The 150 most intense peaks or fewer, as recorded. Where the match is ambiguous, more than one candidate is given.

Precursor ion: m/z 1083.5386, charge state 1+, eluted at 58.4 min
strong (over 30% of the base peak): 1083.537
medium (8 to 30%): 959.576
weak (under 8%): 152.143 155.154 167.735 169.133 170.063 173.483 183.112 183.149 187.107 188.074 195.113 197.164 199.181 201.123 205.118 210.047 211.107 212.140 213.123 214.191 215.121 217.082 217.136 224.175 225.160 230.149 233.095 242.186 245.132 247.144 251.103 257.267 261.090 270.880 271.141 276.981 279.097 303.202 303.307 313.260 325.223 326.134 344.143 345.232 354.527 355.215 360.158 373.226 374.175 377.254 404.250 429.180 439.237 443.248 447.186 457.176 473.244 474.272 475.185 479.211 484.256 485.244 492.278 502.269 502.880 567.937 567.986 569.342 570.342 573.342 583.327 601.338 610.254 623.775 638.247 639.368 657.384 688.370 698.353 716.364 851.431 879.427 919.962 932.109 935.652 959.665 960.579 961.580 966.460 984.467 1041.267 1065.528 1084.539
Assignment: KIMEVDYSV (99%)
Formula: C48H78N10O16S
Intensity explained: 73%
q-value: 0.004
Protein match: Insulin-like growth factor 2 mRNA-binding protein 2 (IGF2BP2, Q9Y6M1)
Protein positions: 67-75
Observed mass: 1082.531 Da
Stretches of unproven order: K1-I2
Peak labels: 187.107: y2-H2O | 205.118: y2 | 214.191: a2 | 242.186: b2 | 326.134: int EVD-H2O | 344.143: int EVD | 345.232: a3 | 360.158: int MEV | 373.226: b3 | 374.175: int IME | 473.244: int IMEV | 474.272: a4 | 475.185: int MEVD | 484.256: b4-H2O | 485.244: b4-NH3 | 502.269: b4 | 573.342: a5 | 583.327: b5-H2O | 601.338: b5 | 688.370: a6 | 698.353: b6-H2O | 716.364: b6 | 851.431: a7 | 879.427: b7 | 966.460: b8 | 1065.528: precursor-H2O | 1083.537: precursor | 1084.539: precursor iso1

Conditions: The sample is from Homo sapiens. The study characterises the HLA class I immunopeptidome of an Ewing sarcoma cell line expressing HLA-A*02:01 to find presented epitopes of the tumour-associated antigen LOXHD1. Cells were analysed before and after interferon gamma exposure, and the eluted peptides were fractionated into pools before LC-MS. Sample conditions: run type: fraction series; strain: SK-N-MC expressing HLA-A*02:01; material: cells; health: Ewing sarcoma; treatment: interferon gamma; dose: 100 IU/mL; time: 24 h; extract: HLA class I peptides (bb7.2 immunoprecipitation); fraction: 8. Peptides analyzed as is, no protease digest. Tandem mass spectra were obtained on Orbitrap Fusion by means of HCD fragmentation.